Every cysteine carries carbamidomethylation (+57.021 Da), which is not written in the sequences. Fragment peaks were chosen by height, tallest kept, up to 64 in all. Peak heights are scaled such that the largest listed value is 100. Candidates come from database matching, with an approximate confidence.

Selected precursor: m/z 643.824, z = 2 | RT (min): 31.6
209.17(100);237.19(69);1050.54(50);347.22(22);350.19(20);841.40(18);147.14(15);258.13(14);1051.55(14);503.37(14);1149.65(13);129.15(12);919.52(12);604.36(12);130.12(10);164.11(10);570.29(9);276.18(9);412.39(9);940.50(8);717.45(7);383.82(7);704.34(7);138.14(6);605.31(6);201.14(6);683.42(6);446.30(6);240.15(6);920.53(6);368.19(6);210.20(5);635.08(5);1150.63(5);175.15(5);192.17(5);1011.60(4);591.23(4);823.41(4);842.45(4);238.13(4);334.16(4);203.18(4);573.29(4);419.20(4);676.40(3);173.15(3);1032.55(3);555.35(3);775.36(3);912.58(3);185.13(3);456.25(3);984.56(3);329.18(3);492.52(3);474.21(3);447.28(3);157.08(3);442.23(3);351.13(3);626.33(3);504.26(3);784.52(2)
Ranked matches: {"HVMSDITGVAEK": "confident"}
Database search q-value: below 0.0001
Order not shown by the fragments: S4-D5
Fragment annotation:
m/z 129.15: y1-H2O
m/z 147.14: y1
m/z 209.17: a2
m/z 237.19: b2
m/z 258.13: y2-H2O
m/z 276.18: y2
m/z 329.18: y3-H2O
m/z 347.22: y3
m/z 350.19: b3-H2O
m/z 368.19: b3
m/z 412.39: b8-H2O 2+
m/z 446.30: y4
m/z 503.37: y5
m/z 504.26: y5 isotope
m/z 570.29: b5
m/z 604.36: y6
m/z 605.31: y6 isotope
m/z 683.42: b6
m/z 717.45: y7
m/z 784.52: b7
m/z 823.41: b8-H2O
m/z 841.40: b8
m/z 842.45: b8 isotope
m/z 919.52: y9
m/z 920.53: y9 isotope
m/z 940.50: b9
m/z 1011.60: b10
m/z 1032.55: y10-H2O
m/z 1050.54: y10
m/z 1051.55: y10 isotope
m/z 1149.65: y11
m/z 1150.63: y11 isotope

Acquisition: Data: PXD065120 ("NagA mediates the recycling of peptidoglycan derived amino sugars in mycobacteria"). The sample is from Mycolicibacterium smegmatis. The peptides result from digestion with trypsin. Spectra from Orbitrap Fusion. Expect fragment mass errors of up to 0.5 m/z.